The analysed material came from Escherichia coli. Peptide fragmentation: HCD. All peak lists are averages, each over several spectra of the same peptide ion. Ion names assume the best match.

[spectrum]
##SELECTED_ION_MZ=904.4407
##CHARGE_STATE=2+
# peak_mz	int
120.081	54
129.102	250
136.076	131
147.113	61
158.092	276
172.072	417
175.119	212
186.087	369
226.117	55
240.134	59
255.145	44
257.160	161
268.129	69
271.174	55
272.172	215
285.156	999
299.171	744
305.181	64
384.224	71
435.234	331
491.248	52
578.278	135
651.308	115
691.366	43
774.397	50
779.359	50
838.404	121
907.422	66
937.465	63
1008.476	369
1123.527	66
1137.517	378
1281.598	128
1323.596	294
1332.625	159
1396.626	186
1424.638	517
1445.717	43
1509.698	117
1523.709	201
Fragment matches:
b3 299.171
b2 186.087
a2 158.092
y1-H2O 129.102
y14 1396.626
y14-CH4SO 1332.625
y6 578.278
y13 1281.598
y8 838.404
y15 1509.698
y11 1123.527
y3 305.181
y9 937.465
y1 147.113
a3 271.174
y5 491.248
y8-CH4SO 774.397
y15-CH4SO 1445.717
y7 691.366
Peptide call: NAILDGTDAVM(+15.99)LSGESAK
Match confidence: 99%
Modifications: oxidation on M11 | Formula: C74H126N20O30S | Matched intensity: 38% | From protein: Pyruvate kinase I (pykF, P0AD61) | Protein's organism: Escherichia coli | Order not shown by the fragments: N1-A2, G6-T7, D8-A9, G14-E15, S16-A17
Likely co-fragmented peptide: NGLVTWETQQTDYPR [z=2] - b2 172.072, y1 175.119, y2 272.172, b3 285.156, b4 384.224, y3 435.234, y5 651.308, y6 779.359, y7 907.422, y8 1008.476, y9 1137.517, y10 1323.596, y11 1424.638, y12 1523.709